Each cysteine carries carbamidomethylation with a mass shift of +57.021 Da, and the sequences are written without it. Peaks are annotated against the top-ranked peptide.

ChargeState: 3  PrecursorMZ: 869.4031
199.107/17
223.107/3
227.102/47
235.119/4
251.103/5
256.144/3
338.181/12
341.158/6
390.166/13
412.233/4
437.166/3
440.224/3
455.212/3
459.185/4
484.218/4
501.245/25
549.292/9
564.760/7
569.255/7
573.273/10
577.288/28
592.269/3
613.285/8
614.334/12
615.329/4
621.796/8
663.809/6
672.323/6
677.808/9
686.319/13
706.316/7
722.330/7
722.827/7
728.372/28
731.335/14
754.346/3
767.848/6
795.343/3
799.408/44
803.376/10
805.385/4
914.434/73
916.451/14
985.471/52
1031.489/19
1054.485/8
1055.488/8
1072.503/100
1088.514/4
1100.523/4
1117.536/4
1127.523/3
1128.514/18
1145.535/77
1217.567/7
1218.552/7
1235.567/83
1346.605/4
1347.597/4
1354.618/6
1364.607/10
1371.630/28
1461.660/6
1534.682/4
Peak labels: 338.181 -> y2 +YR | 501.245 -> y3 +Y | 614.334 -> y4 +L | 728.372 -> y5 +N | 799.408 -> y6 +A | 914.434 -> y7 +D | 985.471 -> y8 +A | 1072.503 -> y9 +S | 1235.567 -> y10 +Y | 1364.607 -> y11 +E | 1461.660 -> y12 +P | 731.335 -> y12^2+ | 341.158 -> b3 +GPW | 440.224 -> b4 +V | 577.288 -> b5 +H | 803.376 -> b7 +PE | 1031.489 -> b9 +ID | 1145.535 -> b10 +N | 573.273 -> b10^2+ | 621.796 -> b11^2+ +P | 1371.630 -> b12 +E | 686.319 -> b12^2+ | 1534.682 -> b13 +Y | 767.848 -> b13^2+ | 484.218 -> y3-17 | 1054.485 -> y9-18 | 1346.605 -> y11-18 | 722.330 -> y12-18^2+ | 722.827 -> y12-17^2+ | 1127.523 -> b10-18 | 1128.514 -> b10-17 | 564.760 -> b10-17^2+ | 613.285 -> b11-17^2+ | 677.808 -> b12-17^2+ | 412.233 -> a4 | 549.292 -> a5 | 1117.536 -> a10 | 199.107 -> int(PE-28) | 223.107 -> int(YS-28) | 227.102 -> int(PE) | 235.119 -> int(HP) | 251.103 -> int(YS) | 390.166 -> int(PEY) | 437.166 -> int(YSAD) | 455.212 -> int(PEID) | 569.255 -> int(PEIDN) | 1055.488 -> y9-18 M+1 | 1347.597 -> y11-18 M+1
Likeliest peptide: GPWVHPEIDNPEYSADANLYYR
Assignment confidence: high, 99%
Next best: none
Mods: none; Theoretical neutral mass: 2605.1874 Da; Explained intensity: 91%; Backbone bonds with an ion: 16 of 21; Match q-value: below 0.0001; Protein: Calreticulin (NEZAVI_LOCUS5343, A0A9P0E6S3); Neutral mass: 2605.187 Da; Stretches of unproven order: G1-W3, P6-E7, I8-D9, Y21-R22

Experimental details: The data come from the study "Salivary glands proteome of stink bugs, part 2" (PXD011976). The sample was taken from Nezara viridula. Sample conditions: material: salivary glands; sex and stage: mature female; extract: soluble protein extract, trypsin digest. Peptides were generated by digestion with trypsin. Run on Q Exactive Plus.